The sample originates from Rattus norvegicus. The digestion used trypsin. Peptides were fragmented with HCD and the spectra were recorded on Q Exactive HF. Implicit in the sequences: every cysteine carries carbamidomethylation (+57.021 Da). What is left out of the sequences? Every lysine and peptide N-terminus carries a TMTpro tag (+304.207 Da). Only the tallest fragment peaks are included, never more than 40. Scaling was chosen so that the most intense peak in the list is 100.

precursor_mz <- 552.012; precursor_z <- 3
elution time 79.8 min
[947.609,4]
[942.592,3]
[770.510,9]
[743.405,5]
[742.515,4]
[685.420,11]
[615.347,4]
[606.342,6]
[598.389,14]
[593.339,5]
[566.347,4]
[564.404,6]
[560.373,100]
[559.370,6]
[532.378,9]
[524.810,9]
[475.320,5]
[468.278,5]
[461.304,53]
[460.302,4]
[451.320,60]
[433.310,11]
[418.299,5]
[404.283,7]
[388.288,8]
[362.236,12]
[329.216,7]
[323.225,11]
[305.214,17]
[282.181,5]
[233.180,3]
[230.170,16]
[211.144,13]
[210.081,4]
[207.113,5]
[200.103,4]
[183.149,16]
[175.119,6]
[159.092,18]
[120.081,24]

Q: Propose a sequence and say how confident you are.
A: GVVPLAQSFK, high

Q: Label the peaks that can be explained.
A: 120.081: F immonium; 183.149: int(PL-CO); 200.103: int(AQ); 211.144: int(PL); 282.181: int(PLA); 305.214: intact tag; 362.236: b_1; 433.310: a_2; 451.320: y_1; 461.304: b_2; 532.378: a_3; 560.373: b_3; 598.389: y_2; 685.420: y_3; 742.515: a_5; 770.510: b_5

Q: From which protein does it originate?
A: Aldo-keto reductase family 1, member C13 (Akr1c13, A0A8I6AD50), residues 312 to 321 (not unique: other genes encoding it, 5).